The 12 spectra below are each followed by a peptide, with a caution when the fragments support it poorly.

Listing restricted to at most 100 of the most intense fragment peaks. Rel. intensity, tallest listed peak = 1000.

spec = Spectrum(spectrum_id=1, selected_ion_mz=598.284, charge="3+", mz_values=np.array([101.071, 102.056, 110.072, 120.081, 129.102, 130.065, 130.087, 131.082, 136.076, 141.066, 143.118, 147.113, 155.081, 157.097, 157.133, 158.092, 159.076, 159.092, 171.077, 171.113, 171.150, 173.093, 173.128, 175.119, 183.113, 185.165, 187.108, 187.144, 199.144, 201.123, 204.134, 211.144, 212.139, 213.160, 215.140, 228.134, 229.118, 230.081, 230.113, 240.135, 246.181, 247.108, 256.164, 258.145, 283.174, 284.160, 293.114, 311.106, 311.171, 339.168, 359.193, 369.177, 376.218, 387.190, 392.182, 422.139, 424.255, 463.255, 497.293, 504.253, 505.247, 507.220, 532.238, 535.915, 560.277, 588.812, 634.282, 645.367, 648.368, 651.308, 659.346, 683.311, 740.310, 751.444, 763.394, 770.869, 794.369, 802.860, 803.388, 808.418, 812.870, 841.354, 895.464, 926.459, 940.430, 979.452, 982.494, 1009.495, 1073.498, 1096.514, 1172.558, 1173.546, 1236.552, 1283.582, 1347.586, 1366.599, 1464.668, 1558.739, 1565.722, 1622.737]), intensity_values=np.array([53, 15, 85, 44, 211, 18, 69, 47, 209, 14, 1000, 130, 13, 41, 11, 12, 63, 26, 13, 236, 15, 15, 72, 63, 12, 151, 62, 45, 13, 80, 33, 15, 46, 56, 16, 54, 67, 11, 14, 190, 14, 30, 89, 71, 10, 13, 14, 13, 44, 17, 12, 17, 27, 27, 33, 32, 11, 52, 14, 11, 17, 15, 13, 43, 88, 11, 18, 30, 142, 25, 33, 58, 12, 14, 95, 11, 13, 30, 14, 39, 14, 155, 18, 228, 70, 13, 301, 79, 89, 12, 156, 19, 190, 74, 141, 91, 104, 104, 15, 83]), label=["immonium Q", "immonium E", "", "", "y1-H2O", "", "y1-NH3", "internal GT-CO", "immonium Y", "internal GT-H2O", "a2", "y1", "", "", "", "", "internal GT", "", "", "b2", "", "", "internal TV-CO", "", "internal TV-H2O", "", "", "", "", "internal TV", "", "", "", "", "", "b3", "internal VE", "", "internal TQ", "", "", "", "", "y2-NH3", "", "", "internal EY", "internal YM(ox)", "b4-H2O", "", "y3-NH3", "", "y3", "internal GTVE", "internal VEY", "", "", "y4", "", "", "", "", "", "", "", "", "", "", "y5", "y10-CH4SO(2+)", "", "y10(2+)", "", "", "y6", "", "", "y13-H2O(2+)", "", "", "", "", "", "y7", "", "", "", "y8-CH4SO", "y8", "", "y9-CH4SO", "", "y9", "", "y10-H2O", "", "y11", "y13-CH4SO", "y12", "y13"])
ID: GLGTVEYM(ox)YDK(cam)STQK
Confidence: 90%
Other candidates: none
Mods: oxidation on M8 and carbamidomethylation on K11
Molecular formula: C77H121N19O28S
Cleavages seen: 12 of 14
Source protein: Acetyl-CoA carboxylase, putative (Tb08.10K10.720, Q57YR7)
Observed mass: 1791.830 Da
Order not shown by the fragments: G1-L2, T13-Q14

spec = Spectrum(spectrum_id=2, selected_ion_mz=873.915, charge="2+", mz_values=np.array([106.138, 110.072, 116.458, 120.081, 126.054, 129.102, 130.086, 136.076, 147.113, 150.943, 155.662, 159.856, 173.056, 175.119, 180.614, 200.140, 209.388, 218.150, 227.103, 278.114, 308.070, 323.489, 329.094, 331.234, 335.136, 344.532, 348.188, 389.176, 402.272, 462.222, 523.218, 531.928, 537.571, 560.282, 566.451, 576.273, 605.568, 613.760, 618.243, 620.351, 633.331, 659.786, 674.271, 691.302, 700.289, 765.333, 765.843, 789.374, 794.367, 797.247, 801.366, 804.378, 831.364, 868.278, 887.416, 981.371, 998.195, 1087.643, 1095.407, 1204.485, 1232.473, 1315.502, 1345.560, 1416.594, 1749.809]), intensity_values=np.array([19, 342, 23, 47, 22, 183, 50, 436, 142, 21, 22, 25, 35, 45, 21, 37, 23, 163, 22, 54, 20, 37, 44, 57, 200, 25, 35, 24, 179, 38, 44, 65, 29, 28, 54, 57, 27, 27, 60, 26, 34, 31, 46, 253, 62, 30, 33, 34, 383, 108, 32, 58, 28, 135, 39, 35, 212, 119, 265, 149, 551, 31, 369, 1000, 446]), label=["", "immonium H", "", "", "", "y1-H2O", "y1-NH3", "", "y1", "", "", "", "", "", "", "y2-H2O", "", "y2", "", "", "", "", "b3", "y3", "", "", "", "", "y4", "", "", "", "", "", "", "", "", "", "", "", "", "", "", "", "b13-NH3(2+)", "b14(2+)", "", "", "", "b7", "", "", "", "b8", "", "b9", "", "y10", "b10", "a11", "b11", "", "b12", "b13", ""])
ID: C(cam)Q(-nh3)GESDHAINHLAIAK
Confidence: 70%
Other candidates: none
Observed mass: 1745.815 Da

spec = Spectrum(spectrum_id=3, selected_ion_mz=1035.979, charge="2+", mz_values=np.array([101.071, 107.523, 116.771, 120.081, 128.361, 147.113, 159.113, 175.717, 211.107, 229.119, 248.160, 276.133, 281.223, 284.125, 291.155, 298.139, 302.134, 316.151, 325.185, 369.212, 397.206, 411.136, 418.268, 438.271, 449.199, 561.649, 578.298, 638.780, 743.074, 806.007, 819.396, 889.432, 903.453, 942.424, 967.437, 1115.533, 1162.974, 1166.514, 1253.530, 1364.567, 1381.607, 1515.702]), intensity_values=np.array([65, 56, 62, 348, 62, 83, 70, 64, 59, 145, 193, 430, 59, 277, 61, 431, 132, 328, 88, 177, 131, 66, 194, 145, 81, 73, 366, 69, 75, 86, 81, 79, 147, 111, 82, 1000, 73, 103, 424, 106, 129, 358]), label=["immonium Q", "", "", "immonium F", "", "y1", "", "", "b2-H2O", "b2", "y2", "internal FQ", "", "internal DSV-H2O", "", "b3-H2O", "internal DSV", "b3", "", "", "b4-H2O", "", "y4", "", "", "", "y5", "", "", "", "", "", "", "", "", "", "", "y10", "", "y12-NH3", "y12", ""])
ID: IDSVFQQSEAC(cam)D(me)VC(cam)AVTK
Confidence: 50%
Other candidates: IDSVFQQSE(me)AC(cam)DVC(cam)AVTK [40%]
The doubt is over which residue is modified.
Observed mass: 2069.943 Da

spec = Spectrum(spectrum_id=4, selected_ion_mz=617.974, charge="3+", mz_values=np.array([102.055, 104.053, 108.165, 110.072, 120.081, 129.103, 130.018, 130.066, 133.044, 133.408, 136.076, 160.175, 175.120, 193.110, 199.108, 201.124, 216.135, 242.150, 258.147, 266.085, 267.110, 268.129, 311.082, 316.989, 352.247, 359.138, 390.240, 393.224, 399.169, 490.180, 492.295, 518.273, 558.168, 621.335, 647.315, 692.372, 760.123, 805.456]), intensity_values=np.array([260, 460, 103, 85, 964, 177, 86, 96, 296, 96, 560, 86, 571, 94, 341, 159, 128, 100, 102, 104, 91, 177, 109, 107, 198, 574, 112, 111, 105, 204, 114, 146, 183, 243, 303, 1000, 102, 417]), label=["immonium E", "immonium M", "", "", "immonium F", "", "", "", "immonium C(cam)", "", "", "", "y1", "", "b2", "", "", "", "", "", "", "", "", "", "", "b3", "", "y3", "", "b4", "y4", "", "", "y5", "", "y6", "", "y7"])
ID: (fo)-AVC(cam)MIANSTAIAEVFAR
Confidence: 85%
Other candidates: none
Mods: formylation on the N-terminus and carbamidomethylation on C3
Molecular formula: C79H130N22O25S2
Cleavages seen: 9 of 16
Source protein: Tubulin alpha chain (TB927.1.2340, Q4GYY5)
Observed mass: 1850.900 Da
Order not shown by the fragments: A1-V2, I5-A10, F15-A16

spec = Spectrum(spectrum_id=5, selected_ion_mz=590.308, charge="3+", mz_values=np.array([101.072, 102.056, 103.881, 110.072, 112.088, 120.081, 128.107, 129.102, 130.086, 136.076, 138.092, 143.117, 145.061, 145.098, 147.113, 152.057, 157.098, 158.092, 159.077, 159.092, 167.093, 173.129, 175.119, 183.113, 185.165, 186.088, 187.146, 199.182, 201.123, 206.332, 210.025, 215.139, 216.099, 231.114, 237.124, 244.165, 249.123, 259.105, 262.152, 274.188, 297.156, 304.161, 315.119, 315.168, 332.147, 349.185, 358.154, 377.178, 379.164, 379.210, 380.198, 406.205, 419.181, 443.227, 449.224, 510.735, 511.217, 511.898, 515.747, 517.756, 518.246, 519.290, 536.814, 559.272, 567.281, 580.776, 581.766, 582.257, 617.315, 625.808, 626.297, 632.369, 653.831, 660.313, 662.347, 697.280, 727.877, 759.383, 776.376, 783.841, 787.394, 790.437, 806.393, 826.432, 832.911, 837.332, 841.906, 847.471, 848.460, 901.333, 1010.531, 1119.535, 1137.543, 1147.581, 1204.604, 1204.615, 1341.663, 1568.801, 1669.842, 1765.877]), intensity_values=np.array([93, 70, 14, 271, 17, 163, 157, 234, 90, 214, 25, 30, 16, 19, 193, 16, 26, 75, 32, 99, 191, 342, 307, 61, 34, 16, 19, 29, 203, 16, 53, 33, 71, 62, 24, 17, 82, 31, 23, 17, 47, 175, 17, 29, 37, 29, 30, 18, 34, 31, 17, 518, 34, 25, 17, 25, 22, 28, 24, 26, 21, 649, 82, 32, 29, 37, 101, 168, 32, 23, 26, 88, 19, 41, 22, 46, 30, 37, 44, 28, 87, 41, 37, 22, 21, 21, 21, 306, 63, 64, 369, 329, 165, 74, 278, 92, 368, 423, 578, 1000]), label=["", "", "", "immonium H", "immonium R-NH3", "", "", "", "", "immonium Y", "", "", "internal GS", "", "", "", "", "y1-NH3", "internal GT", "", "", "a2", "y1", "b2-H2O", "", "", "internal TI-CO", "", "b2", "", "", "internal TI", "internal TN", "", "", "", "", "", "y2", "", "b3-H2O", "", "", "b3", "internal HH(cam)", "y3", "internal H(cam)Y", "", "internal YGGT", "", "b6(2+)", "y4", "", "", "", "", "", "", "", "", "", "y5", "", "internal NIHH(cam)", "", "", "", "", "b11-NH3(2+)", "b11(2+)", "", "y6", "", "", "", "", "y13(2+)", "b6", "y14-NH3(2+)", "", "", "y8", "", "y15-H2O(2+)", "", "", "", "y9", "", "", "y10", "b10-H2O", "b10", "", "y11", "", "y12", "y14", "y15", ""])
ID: VTNIHH(cam)YGGTILGSSR
Confidence: 45%
Other candidates: VTNIH(cam)HYGGTILGSSR [30%]
The doubt is over which residue is modified.
Observed mass: 1767.902 Da

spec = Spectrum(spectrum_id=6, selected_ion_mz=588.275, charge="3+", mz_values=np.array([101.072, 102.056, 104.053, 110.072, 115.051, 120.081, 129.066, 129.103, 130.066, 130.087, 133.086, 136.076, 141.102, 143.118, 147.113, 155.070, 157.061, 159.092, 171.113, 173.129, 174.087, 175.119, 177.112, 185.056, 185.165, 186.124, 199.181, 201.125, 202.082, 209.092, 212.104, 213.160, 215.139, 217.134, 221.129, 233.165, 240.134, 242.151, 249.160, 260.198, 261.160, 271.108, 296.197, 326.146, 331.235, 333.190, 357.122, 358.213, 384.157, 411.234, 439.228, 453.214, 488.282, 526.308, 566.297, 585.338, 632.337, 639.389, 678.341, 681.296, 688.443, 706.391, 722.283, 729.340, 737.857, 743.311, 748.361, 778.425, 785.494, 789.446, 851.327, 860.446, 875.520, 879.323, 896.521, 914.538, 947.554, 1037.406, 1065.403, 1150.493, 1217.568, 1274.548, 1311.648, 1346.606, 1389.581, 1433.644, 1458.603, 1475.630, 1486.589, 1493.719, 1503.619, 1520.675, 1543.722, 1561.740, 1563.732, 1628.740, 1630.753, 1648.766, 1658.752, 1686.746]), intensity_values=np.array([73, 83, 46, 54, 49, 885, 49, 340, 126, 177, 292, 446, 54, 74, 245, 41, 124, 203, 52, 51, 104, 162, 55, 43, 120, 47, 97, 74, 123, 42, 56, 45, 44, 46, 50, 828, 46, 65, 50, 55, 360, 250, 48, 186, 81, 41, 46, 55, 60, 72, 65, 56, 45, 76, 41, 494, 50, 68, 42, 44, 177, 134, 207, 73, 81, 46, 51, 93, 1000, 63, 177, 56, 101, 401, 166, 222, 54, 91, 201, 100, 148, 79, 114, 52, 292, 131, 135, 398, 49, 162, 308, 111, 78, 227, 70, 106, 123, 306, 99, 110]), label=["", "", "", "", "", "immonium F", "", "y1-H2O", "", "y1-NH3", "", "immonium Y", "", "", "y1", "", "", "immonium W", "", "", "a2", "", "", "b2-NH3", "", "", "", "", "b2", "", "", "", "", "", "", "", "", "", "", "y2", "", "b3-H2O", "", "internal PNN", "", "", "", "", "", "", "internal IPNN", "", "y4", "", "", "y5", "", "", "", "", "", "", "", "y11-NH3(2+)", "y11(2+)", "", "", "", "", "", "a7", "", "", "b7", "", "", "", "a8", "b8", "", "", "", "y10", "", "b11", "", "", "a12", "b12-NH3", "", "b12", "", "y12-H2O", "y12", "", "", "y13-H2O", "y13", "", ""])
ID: NSSYFIEWIPNNIK, carrying a calcium ion in place of two protons (+37.947 Da) at an undetermined site
Confidence: 90%
Other candidates: none
Source protein: Tubulin beta chain (TB927.1.2330, Q4GYY6)
Observed mass: 1761.803 Da

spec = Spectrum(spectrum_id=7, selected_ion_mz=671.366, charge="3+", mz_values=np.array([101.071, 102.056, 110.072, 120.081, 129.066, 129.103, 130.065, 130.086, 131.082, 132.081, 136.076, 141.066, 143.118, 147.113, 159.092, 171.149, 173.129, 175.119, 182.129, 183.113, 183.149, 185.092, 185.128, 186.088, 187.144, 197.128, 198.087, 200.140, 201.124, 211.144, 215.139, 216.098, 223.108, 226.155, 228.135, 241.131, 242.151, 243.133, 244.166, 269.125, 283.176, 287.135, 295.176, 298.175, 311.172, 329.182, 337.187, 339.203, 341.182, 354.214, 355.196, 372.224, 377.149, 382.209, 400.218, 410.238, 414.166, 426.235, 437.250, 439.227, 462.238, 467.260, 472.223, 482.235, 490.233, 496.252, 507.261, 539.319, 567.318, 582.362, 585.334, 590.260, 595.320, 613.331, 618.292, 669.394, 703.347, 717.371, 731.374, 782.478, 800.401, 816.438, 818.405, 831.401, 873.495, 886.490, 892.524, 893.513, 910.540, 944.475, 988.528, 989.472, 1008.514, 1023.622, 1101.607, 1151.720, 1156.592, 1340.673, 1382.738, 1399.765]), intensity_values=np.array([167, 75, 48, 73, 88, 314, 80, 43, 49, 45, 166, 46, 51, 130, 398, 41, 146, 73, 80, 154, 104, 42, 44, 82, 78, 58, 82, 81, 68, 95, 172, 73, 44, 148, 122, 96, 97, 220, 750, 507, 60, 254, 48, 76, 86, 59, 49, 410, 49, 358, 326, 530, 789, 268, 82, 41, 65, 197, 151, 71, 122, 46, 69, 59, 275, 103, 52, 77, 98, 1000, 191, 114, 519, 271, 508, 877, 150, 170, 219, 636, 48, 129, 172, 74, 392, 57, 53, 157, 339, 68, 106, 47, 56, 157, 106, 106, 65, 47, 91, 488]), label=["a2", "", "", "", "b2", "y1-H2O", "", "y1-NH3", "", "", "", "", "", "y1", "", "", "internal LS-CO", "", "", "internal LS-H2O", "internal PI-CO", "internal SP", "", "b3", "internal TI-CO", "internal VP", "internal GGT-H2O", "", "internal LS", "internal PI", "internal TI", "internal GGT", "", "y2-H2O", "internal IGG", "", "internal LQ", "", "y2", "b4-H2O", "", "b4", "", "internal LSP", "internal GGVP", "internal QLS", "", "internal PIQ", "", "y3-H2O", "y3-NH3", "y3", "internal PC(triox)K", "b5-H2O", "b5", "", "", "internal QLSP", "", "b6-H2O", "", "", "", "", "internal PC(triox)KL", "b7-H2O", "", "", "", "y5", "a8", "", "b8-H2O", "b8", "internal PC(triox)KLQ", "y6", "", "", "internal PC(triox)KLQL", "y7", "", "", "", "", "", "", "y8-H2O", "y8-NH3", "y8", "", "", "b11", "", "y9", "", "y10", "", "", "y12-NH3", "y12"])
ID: AGGTIGGVPC(triox)KLQLSPIQPK
Confidence: 80%
Other candidates: none
Observed mass: 2011.076 Da

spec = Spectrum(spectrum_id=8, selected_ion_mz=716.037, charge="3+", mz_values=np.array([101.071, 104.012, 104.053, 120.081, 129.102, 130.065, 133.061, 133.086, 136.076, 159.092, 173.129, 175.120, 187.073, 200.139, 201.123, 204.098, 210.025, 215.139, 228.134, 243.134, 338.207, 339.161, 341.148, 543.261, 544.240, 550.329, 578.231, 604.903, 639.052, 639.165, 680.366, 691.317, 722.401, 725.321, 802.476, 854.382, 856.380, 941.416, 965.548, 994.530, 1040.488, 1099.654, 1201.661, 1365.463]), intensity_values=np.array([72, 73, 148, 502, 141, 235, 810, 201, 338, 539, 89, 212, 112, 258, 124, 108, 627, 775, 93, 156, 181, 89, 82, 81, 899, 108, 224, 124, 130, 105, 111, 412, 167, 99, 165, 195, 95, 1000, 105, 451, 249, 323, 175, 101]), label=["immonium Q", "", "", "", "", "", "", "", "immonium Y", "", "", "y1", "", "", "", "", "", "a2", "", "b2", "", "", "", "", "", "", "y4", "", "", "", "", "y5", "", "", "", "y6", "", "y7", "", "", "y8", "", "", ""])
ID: EIPNNVLALAAVSYLC(cam)S(fo)QR
Confidence: 40%
Other candidates: none
Observed mass: 2145.089 Da

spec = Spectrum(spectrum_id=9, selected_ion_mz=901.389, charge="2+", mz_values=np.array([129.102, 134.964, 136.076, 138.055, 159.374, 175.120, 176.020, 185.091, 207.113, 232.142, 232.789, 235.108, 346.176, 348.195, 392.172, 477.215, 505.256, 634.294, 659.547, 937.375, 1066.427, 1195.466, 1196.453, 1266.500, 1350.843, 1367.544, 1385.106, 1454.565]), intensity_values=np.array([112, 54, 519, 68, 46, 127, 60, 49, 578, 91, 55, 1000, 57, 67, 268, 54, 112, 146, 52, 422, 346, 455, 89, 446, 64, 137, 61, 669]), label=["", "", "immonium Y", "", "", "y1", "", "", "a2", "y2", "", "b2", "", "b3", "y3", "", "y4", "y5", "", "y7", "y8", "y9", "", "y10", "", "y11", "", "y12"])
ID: AYISTAEEC(cam)E(me)ELC(cam)GR
Confidence: 85%
Other candidates: none
Mods: carbamidomethylation on C9, methylation on E10 and carbamidomethylation on C13
Molecular formula: C73H116N20O29S2
Cleavages seen: 12 of 14
Source protein: Acetyl-CoA carboxylase, putative (Tb08.10K10.720, Q57YR7)
Observed mass: 1800.763 Da
Order not shown by the fragments: A1-Y2, C9-E10

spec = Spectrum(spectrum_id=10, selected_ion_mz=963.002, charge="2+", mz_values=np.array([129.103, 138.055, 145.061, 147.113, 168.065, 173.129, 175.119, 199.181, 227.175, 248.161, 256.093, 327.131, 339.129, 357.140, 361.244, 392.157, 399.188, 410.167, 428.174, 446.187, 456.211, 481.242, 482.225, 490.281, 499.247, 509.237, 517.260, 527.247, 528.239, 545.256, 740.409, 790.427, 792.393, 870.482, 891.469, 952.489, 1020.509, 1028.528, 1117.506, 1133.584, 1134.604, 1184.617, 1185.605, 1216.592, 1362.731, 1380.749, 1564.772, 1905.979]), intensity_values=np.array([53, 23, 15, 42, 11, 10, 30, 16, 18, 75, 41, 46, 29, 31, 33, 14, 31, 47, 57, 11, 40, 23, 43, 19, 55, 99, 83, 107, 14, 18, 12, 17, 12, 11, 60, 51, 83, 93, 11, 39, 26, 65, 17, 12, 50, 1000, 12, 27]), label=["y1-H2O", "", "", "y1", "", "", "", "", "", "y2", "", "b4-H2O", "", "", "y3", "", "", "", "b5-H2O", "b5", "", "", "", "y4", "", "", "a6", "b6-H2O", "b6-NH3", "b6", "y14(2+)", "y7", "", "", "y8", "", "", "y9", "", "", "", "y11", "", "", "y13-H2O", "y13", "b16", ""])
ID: AN(deam)GTTVPVGVHTSNVEITK
Confidence: 95%
Other candidates: none
Mods: deamidation on N2
Molecular formula: C82H137N23O30
Cleavages seen: 10 of 18
Observed mass: 1923.989 Da
Order not shown by the fragments: A1-T5, P7-V8, G9-V10, S13-V15

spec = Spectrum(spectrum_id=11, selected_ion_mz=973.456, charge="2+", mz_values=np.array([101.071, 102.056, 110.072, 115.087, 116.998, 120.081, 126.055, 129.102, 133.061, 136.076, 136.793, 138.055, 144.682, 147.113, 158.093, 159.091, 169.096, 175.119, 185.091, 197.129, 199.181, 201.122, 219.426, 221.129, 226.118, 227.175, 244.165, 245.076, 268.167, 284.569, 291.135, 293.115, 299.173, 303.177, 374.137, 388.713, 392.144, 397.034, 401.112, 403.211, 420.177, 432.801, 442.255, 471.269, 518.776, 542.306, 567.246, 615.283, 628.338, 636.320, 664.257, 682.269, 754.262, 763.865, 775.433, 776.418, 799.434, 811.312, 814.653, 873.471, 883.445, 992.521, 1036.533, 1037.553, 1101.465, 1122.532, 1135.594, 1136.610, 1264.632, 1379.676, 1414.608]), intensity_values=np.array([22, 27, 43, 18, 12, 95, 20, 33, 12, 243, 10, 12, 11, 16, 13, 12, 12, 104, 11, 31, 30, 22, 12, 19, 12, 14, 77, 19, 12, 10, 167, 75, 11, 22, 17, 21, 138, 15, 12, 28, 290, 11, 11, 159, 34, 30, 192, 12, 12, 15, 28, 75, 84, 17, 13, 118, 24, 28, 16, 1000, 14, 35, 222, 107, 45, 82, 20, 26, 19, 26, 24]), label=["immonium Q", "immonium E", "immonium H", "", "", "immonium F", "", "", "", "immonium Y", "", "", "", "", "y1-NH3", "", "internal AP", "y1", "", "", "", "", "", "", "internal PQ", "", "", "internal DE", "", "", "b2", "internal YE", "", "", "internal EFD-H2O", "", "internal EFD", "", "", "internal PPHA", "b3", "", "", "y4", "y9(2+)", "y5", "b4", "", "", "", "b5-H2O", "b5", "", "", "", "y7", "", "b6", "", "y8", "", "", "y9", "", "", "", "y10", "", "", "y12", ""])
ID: (fo)-VYEFDEVYPPHAPQAR
Confidence: 90%
Other candidates: none
Mods: formylation on the N-terminus
Molecular formula: C90H124N22O27
Cleavages seen: 11 of 15
Source protein: Kinesin-like protein (Tb10.61.1750, Q388B7)
Observed mass: 1944.897 Da
Order not shown by the fragments: V1-Y2, P10-H11, P13-A15

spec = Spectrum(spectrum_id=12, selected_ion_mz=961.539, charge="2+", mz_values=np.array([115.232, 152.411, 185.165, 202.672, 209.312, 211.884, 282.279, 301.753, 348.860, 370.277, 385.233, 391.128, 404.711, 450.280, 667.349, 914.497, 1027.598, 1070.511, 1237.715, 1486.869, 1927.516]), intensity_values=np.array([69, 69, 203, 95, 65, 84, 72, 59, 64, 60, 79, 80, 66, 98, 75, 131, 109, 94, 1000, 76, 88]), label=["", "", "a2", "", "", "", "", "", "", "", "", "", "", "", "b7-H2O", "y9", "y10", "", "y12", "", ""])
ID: VIQTGDAPLILT(fo)GAAALNR
Confidence: 35%
Other candidates: none
Observed mass: 1921.063 Da

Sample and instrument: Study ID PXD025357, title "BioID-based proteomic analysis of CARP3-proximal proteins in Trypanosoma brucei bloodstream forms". Biological source: Trypanosoma brucei. Digestion protease: trypsin. The data come from Q Exactive. Where isotope peaks gave a fragment's charge, it was converted to its singly charged m/z.